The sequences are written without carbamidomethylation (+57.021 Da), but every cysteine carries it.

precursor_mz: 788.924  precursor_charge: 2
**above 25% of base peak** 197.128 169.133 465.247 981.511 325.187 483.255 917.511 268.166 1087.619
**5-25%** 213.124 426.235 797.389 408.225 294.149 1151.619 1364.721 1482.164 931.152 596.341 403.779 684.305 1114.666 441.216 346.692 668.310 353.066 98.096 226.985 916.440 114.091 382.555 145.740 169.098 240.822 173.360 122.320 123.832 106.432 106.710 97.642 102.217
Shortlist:
* (+26)-VAAGTGIALLENFM(ox)K | 90%
Modified residues: an acetaldehyde adduct on the N-terminus and oxidation on M14
Monoisotopic mass: 1575.8331 Da
Share of listed intensity explained: 65%
Bond coverage: 10 of 14
Observed mass: 1575.833 Da
Labelled peaks:
- a1, 98.096
- a2, 169.133
- b2, 197.128
- b3, 268.166
- y2, 294.149
- b4, 325.187
- b5-H2O, 408.225
- b5, 426.235
- y3, 441.216
- b6-H2O, 465.247
- b6, 483.255
- b7, 596.341
- y5, 684.305
- y6, 797.389
- y8-CH4SO, 917.511
- y8, 981.511
- y10-CH4SO, 1087.619
- y10, 1151.619

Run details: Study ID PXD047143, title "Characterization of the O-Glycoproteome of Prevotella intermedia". organism=Prevotella intermedia ATCC 25611 = DSM 20706. Sample details: strain: ATCC 25611. The peptides come from proteins digested with trypsin. Instrument: Orbitrap Fusion Lumos.